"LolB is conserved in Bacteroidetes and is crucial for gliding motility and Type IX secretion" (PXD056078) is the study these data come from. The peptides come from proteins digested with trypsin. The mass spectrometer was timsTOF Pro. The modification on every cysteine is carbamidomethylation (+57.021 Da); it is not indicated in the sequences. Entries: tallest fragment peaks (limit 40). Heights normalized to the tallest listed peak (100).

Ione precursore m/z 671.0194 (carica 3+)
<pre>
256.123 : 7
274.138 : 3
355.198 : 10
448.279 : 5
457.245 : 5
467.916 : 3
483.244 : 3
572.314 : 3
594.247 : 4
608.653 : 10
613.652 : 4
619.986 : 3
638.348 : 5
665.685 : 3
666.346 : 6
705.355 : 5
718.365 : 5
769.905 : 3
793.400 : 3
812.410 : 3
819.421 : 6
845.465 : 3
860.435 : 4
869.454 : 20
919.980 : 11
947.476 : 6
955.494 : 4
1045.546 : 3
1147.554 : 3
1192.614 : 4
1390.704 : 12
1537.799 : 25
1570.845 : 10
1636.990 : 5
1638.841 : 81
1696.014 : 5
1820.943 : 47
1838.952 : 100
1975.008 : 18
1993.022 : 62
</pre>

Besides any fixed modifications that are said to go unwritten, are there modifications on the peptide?
No, none to report.

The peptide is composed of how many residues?
Residues: 18.

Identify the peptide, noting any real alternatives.
1. TATVTFDKTVQNQESLTK (firm)

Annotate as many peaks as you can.
- 274.138: b3
- 355.198: b4-18
- 448.279: y4
- 483.244: b9^2
- 613.652: y16^3
- 638.348: y11^2
- 819.421: y7
- 860.435: y15-18^2
- 869.454: y15^2
- 919.980: y16^2
- 947.476: y8
- 955.494: y17^2
- 1192.614: b11
- 1390.704: y12
- 1537.799: y13
- 1638.841: y14
- 1820.943: y16-18
- 1838.952: y16